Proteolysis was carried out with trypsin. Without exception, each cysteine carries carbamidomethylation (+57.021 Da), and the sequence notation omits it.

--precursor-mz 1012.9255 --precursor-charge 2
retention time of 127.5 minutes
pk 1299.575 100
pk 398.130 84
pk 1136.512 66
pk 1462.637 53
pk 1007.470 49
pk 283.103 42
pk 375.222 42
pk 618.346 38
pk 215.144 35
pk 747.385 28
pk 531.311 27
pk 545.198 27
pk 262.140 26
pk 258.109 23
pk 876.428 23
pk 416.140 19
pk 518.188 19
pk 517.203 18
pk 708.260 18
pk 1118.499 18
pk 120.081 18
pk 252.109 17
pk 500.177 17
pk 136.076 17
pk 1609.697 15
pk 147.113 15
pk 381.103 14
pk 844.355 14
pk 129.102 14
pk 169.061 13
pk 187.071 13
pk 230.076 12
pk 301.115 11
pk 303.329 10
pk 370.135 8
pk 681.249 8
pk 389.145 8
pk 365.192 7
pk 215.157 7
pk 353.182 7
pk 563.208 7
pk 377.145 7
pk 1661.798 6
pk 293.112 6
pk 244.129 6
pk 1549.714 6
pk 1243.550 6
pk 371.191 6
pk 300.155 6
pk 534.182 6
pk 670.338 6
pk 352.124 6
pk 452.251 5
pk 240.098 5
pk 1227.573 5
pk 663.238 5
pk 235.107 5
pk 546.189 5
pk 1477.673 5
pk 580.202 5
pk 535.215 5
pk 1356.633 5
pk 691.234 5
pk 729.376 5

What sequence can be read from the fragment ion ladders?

The neutral mass calculated from the precursor m/z 1012.9255 and charge 2+ is 2023.836 Da.

y series from the C-terminal end, starting value H2O + H+ (19.018):
y1 147.113: +128.095 = K
y2 262.140: +115.027 = D
y3 375.222: +113.082 = L/I
y(n) 531.311: +156.089 = perhaps R, or G + V (order unknown)
y(n) 618.346: +87.035 = S
y(n) 747.385: +129.039 = E
y(n) 876.428: +129.043 = E
y(n) 1007.470: +131.042 = M
y(n) 1136.512: +129.042 = E
y(n) 1299.575: +163.063 = Y
y(n) 1462.637: +163.062 = Y
y(n) 1609.697: +147.060 = F
Between the last y ion and the whole peptide (MH+): 415.15 = a stretch of undetermined residues

The b-ion series, read from the N-terminus, with a start of 1.007 (one proton):
b(n) 187.071: +186.064 = perhaps W, or A + D, or E + G (order unknown)
b(n) 301.115: +114.044 = N
b(n) 416.140: +115.025 = D
b(n) 563.208: +147.068 = F

These steps get as far as [186.064]NDFYYEMEES[156.089]LDK, leaving the gaps open. Any L could be I.

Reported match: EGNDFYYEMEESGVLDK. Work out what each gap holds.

186.064 = EG (calculated 186.064)
156.089 = GV (calculated 156.090)
Its calculated mass is 2023.836 Da, and the precursor gives 2023.836.

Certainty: 0.99
Peak annotations:
120.081,imm(F)
129.102,y1-H2O
136.076,imm(Y)
147.113,y1
169.061,b2-H2O
187.071,b2
230.076,int ND
244.129,y2-H2O
262.140,y2
283.103,b3-H2O
293.112,int YE
301.115,b3
375.222,y3
377.145,int NDF
398.130,b4-H2O
416.140,b4
531.311,y5
535.215,a5
545.198,b5-H2O
563.208,b5
618.346,y6
708.260,b6-H2O
729.376,y7-H2O
747.385,y7
876.428,y8
1007.470,y9
1118.499,y10-H2O
1136.512,y10
1299.575,y11
1462.637,y12
1609.697,y13